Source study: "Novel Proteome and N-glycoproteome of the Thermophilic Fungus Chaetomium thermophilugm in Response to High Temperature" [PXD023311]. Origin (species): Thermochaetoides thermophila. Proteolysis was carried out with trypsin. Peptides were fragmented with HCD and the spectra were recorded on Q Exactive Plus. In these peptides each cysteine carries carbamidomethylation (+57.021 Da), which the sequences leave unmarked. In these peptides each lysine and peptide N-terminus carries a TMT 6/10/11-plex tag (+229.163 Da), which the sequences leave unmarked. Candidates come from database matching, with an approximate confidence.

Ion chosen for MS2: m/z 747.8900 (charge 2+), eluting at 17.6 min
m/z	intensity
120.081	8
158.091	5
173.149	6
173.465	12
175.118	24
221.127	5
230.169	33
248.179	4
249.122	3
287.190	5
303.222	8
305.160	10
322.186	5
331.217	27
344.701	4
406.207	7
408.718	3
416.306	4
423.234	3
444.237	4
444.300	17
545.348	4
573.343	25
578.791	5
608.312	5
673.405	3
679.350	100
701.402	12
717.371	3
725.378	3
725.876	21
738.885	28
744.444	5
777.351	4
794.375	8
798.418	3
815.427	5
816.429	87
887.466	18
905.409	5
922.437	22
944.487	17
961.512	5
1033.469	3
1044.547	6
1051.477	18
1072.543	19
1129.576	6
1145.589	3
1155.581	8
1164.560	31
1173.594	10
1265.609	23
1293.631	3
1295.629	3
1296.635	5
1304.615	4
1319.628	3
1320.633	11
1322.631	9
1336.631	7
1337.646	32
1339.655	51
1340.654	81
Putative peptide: TLEQDAGQTFR
Certainty: 99%
PTMs: only the fixed ones
Molecular formula: C61[13C]4H104N17[15N]O22
Theoretical neutral mass: 1493.7677 Da
Precursor mass error: -1.5 ppm
Matched intensity: 65%
Bond coverage: 10 of 10
From protein: Probable dipeptidyl-aminopeptidase B (CTHT_0073090, G0SHR4)
Precursor neutral mass: 1493.765 Da
Order not fixed by the main ion series: none
Assignments:
120.081	8	F immonium
158.091	5	y1-NH3
173.149	6	?
173.465	12	?
175.118	24	y1
221.127	5	internal-TF-CO
230.169	33	tag ion
248.179	4	?
249.122	3	internal-TF
287.190	5	?
303.222	8	a1
305.160	10	y2-NH3
322.186	5	y2
331.217	27	b1
344.701	4	?
406.207	7	y3-NH3
408.718	3	?
416.306	4	a2
423.234	3	y3
444.237	4	?
444.300	17	b2
545.348	4	a3
573.343	25	b3
578.791	5	?
608.312	5	y5
673.405	3	a4
679.350	100	y6
701.402	12	b4
717.371	3	?
725.378	3	?
725.876	21	?
738.885	28	parent-H2O²⁺
744.444	5	?
777.351	4	y7-NH3
794.375	8	y7
798.418	3	b5-H2O
815.427	5	?
816.429	87	b5
887.466	18	b6
905.409	5	y8-NH3
922.437	22	y8
944.487	17	b7
961.512	5	?
1033.469	3	y9-H2O
1044.547	6	a8
1051.477	18	y9
1072.543	19	b8
1129.576	6	?
1145.589	3	?
1155.581	8	b9-H2O
1164.560	31	y10
1173.594	10	b9
1265.609	23	?
1293.631	3	?
1295.629	3	?
1296.635	5	?
1304.615	4	?
1319.628	3	?
1320.633	11	?
1322.631	9	?
1336.631	7	?
1337.646	32	?
1339.655	51	?
1340.654	81	?